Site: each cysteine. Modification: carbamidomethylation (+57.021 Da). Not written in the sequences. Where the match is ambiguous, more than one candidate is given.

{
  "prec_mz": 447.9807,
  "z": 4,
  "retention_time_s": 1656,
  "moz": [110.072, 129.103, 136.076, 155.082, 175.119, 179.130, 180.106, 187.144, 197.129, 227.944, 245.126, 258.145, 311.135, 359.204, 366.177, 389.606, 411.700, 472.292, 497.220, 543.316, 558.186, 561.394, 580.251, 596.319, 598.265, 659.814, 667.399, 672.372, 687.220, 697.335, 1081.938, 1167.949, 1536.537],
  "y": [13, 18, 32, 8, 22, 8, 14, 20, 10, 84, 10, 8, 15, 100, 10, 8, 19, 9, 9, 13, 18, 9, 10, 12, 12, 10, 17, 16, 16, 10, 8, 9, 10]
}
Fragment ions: y1 +R (175.119); y3 +PS (359.204); y3^2+ (180.106); y4 +I (472.292); y5 +A (543.316); y6 +E (672.372); y10^2+ (596.319); b3 +VEH (366.177); b4 +M (497.220); b5 +T (598.265); b6 +V (697.335); y2-NH3 (245.126); b5-H2O (580.251); internal-EK (258.145); H immonium (110.072); Y immonium (136.076)
Putative IDs:
1. VEHMTVYEKEAIPSR (confidence 99%)
Mods: none | Chemical formula: C78H125N21O25S | Error: +3.4 ppm | Intensity explained: 51% | Neutral mass: 1787.894 Da | Order not fixed by the main ion series: V1-H3, Y7-K9, P13-S14

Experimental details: The study's record names Mus musculus and Heterocephalus glaber. Sample conditions: extract: in-gel tryptic digest. The enzyme used for digestion was trypsin. Acquisition: HCD on Orbitrap Exploris 480.